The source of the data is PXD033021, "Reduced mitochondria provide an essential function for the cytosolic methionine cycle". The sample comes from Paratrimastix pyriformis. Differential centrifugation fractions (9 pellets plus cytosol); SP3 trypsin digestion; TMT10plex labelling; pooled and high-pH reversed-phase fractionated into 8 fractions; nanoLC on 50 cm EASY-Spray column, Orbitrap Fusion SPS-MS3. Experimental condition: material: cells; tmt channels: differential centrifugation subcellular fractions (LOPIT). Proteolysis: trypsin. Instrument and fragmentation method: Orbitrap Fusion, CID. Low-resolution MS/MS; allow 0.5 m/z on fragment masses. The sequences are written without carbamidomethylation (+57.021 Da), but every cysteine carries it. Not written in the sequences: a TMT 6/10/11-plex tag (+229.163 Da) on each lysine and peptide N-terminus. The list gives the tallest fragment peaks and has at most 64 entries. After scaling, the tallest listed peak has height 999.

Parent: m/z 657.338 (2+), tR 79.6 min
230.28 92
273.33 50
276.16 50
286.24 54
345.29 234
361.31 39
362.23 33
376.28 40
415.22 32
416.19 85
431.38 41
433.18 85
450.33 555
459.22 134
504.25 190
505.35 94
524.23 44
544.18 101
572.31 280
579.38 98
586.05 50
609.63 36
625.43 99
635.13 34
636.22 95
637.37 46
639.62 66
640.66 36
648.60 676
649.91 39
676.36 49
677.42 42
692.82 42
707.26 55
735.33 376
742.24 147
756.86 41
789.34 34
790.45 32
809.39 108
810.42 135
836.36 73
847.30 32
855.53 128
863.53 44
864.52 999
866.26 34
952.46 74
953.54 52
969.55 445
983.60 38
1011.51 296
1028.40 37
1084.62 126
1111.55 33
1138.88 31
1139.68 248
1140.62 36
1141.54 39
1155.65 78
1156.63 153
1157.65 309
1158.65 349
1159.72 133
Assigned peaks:
286.24 y2-NH3
345.29 b1
431.38 a2
450.33 y3
459.22 b2
572.31 b3
579.38 y4
648.60 precursor-H2O^2
735.33 b4
855.53 y6
864.52 b5
952.46 y7-NH3
953.54 y7-NH3 isotope
969.55 y7
983.60 a6
1011.51 b6
1139.68 b7
1140.62 b7 isotope
Likeliest peptide: DNLYEFQR
Match confidence: confident
Other possibilities: none close
Modifications: only the fixed ones; Molecular formula: C56[13C]4H89N14[15N]O18; Share of listed intensity explained: 57%; Bond coverage: 7 of 7; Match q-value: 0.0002; Source protein: Serine/threonine-protein kinase ppk5 (PAPYR_9378, A0ABQ8U8J0); Taxon: Paratrimastix pyriformis; Observed mass: 1312.661 Da; Residues the ladder does not order: none